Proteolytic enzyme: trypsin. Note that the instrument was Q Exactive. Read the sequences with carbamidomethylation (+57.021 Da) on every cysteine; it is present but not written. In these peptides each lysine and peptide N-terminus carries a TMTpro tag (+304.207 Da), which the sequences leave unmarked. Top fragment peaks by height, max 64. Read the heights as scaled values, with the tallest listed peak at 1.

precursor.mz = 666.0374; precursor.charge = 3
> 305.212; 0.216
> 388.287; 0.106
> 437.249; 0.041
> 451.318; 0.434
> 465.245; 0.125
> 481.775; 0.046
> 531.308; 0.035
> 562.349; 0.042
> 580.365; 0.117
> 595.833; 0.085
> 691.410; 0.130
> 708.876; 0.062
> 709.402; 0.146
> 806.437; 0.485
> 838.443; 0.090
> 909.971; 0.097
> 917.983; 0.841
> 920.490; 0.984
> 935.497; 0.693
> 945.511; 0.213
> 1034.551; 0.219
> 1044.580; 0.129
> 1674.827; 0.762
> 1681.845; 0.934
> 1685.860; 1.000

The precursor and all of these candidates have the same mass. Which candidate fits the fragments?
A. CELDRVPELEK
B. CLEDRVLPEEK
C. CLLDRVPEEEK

C

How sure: near certain
Fragment matches:
y5 935.50
b4 806.44
y1 451.32
y6 1034.55
tag ion 305.21
b5-NH3 945.51
y3 709.40
b3 691.41
b6-NH3 1044.58
b1 465.25
y2 580.37
y4 838.44
y7++ 595.83
b9++ 708.88
b5++ 481.78
y2-H2O 562.35
a1 437.25
b6++ 531.31